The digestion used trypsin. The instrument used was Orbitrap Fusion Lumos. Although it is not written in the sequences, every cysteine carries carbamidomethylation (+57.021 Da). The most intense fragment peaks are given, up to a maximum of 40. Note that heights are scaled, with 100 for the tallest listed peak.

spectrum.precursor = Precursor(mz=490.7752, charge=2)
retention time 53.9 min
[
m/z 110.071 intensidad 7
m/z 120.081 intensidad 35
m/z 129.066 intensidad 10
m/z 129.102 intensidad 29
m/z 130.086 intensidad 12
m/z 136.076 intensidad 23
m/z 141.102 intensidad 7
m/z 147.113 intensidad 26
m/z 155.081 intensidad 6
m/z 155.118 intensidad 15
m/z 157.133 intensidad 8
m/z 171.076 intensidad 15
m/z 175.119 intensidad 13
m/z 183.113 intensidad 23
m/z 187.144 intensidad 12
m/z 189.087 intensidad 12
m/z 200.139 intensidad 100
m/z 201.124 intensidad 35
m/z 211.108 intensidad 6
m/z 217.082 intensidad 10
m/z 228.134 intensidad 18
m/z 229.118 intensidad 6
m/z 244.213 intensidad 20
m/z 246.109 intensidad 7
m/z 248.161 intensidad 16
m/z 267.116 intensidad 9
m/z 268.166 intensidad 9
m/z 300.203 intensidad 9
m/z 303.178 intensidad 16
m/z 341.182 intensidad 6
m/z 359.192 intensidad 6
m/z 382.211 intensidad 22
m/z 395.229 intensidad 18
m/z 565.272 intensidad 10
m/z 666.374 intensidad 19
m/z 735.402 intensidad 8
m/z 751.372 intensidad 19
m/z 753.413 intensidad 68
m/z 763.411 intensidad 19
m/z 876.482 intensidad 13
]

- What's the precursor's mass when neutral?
  Applying (m/z − 1.00728) × 2 yields 979.536 Da.

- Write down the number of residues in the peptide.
  Length: 9 residues.

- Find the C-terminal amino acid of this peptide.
  It is lysine (K).

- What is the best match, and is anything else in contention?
  NLSGTLFTK
Estimated confidence: 99%

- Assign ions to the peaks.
  immonium F at 120.08, y1-H2O at 129.10, y1-NH3 at 130.09, y1 at 147.11, int(LS-H2O) at 183.11, a2 at 200.14, int(LS) at 201.12, b2-NH3 at 211.11, b2 at 228.13, int(SGT) at 246.11, y2 at 248.16, int(LSGT) at 359.19, y3 at 395.23, y7-H2O at 735.40, y7 at 753.41

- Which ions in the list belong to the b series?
  b2.

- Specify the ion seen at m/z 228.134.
  At m/z 228.134: b2, corresponding to the first 2 residues (NL), charge 1+.

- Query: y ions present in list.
  y1, y2, y3 and y7.

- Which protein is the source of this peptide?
  Diaphanous protein, putative (EHI_125300, C4M622), residues 746 to 754 (not unique: other genes encoding it, 1).